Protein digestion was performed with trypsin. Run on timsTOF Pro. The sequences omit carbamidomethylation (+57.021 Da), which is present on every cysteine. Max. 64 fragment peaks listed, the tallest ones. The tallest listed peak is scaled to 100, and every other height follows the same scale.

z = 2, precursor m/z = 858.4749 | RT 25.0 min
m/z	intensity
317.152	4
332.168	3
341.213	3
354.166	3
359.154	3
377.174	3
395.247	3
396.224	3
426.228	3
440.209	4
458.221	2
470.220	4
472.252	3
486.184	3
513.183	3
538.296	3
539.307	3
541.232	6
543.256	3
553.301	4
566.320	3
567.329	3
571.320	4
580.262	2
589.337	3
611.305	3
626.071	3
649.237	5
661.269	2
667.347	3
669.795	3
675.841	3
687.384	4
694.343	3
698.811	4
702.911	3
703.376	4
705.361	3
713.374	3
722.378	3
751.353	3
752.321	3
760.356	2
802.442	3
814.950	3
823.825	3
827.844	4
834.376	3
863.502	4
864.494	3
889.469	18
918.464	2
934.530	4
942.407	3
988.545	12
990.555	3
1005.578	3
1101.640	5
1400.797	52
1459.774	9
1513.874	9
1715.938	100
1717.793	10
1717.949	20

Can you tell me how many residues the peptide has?
Number of residues: 17.

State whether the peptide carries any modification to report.
No, nothing to report.

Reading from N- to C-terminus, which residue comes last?
Lysine, symbol K.

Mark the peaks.
y3 = 341.21, internal-IPGQ = 396.22, b5 = 470.22, internal-PGQIAA = 538.30, b12-H2O++ = 566.32, b6-H2O = 580.26, b7-NH3 = 694.34, y16++ = 814.95, y8 = 863.50, y9 = 934.53, y10-NH3 = 988.55, y10 = 1005.58, y11-NH3 = 1101.64, y14 = 1400.80, y15 = 1513.87, precursor = 1715.94

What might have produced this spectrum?
SDIPGQIAAPAKPEPPK, confident, 99%

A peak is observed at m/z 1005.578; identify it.
You are looking at y10 at m/z 1005.578, which corresponds to the last 10 residues (AAPAKPEPPK), charge 1+.

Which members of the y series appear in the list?
y3, y8, y9, y10, y14, y15 and y16.

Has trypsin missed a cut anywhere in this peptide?
The peptide contains none.